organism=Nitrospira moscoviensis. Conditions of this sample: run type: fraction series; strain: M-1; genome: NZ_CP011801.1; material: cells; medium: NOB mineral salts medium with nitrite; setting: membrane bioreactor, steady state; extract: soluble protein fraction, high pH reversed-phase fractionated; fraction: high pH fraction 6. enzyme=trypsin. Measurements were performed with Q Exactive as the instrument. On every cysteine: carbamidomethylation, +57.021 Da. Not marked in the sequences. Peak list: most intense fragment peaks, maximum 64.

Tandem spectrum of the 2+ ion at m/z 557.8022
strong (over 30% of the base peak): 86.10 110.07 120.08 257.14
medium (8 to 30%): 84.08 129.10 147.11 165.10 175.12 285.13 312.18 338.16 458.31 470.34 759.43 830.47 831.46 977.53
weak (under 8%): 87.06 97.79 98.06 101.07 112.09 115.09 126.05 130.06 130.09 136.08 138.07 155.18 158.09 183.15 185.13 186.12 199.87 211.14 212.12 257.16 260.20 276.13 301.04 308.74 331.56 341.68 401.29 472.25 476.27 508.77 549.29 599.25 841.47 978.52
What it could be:
1) HFASVDALVR (prob. 99%)
PTMs: none
Mass error: -2.9 ppm
Explained intensity: 64%
Backbone bonds with an ion: 5 of 9
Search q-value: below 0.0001
Protein match: Putative transmembrane signal transduction receptor and sigma-54 dependent response regulator (NITMOv2_0792, A0A0K2G9E2)
Protein positions: 832-841
Neutral mass: 1113.590 Da
Ion assignments: 86.10 [imm(L/I)]; 110.07 [imm(H)]; 112.09 [imm(R-NH3)]; 120.08 [imm(F)]; 158.09 [y1-NH3]; 175.12 [y1]; 185.13 [internal AL]; 257.14 [a2]; 257.16 [y2-NH3]; 285.13 [b2]; 338.16 [b3-H2O]; 458.31 [y4]; 549.29 [precursor-NH3 2+]; 759.43 [y7]; 830.47 [y8]; 977.53 [y9]